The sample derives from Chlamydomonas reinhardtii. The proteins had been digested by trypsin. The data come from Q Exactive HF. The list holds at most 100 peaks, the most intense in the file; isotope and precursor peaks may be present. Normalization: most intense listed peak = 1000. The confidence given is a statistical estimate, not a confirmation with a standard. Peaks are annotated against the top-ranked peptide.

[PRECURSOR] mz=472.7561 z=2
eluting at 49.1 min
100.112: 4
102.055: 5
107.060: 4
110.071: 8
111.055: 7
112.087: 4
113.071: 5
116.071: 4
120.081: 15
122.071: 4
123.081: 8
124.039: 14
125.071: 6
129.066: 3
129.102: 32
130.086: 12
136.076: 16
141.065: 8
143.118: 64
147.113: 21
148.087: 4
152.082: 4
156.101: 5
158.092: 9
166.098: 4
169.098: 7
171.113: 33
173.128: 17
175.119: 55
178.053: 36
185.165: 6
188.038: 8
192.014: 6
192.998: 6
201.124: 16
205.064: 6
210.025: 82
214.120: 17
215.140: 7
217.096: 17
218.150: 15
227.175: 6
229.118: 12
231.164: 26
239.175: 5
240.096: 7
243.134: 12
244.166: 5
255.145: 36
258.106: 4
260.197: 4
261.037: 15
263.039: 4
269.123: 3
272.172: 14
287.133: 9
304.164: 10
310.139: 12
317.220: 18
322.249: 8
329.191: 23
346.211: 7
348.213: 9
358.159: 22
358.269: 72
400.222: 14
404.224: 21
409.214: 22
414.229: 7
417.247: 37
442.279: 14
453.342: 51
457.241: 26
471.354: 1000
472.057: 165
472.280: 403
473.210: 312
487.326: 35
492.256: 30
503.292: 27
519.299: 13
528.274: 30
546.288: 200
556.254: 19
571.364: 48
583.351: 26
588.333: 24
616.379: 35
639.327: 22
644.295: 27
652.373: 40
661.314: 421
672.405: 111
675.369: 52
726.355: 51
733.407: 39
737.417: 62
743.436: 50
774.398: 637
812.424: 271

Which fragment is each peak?
y1: 175.119
y2: 304.164
y3: 417.247
y4: 546.288
y5: 661.314
y6: 774.398
b2: 171.113
y1-NH3: 158.092
y2-NH3: 287.133
y3-NH3: 400.222
y4-H2O: 528.274
y5-NH3: 644.295
a2: 143.118
internal ID-CO: 201.124
internal EI-CO: 215.140
internal ID: 229.118
internal EI: 243.134
internal IDE: 358.159
imm E: 102.055
imm R-NH3: 112.087

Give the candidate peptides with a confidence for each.
AVIDEIER
ID confidence: very high

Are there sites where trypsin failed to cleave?
No missed sites.

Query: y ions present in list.
y1, y2, y3, y4, y5 and y6.

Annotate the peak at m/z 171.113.
m/z 171.113 represents b2, namely the first 2 residues (AV), charge 1+.

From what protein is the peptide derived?
3-ketoacyl-CoA synthase (CHLRE_17g722150v5, A0A2K3CQF4), residues 426 to 433.